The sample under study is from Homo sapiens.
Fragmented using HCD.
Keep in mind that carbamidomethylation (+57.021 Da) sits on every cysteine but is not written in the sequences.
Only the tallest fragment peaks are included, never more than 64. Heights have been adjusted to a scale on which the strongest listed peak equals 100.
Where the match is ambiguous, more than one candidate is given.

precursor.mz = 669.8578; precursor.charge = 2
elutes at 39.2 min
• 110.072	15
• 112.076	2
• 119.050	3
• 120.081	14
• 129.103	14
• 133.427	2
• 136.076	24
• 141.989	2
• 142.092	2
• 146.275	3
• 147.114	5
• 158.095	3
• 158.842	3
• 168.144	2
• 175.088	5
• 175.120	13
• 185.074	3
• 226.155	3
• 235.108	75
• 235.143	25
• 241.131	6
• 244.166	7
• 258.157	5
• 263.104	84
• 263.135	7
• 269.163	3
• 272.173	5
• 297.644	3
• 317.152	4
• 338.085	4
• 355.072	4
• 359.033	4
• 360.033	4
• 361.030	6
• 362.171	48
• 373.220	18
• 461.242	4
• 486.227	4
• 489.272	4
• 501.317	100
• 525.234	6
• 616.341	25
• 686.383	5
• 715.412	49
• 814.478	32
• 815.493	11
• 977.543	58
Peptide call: DFVYVVDTRPK
Estimated confidence: firm, 99%
PTMs: none
Mass error: +2.3 ppm
Protein: Phosphatidylinositol-3-phosphate phosphatase MTMR7 (MTMR7, Q9Y216)
Residues: 234-244
Order not fixed by the main ion series: D1-F2, T8-R9
Ions assigned: 501.317 is y4, 263.104 is b2, 235.108 is a2, 977.543 is y8, 715.412 is y6, 362.171 is b3, 814.478 is y7, 616.341 is y5, 136.076 is immonium Y, 129.103 is y1-H2O, 120.081 is immonium F, 244.166 is y2, 525.234 is b4, 258.157 is int TR, 147.114 is y1, 489.272 is y8 2+, 226.155 is y2-H2O